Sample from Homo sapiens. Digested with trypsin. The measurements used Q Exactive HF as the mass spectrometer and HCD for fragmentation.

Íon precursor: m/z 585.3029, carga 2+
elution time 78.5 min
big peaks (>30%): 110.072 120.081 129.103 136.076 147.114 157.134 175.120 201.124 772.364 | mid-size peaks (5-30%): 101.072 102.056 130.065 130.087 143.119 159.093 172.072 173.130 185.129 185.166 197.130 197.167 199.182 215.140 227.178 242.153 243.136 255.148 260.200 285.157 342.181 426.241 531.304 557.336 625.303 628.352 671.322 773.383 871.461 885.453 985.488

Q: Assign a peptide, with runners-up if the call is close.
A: GNLLFSFESR
Confidence: 99%
Competing matches: none close

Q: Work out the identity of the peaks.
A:
* 102.056 = immonium E
* 120.081 = immonium F
* 172.072 = b(2)
* 175.120 = y(1)
* 285.157 = b(3)
* 625.303 = y(5)
* 772.364 = y(6)
* 885.453 = y(7)

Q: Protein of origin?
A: Sesquipedalian-2 (PHETA2, Q6ICB4), residues 49 to 58.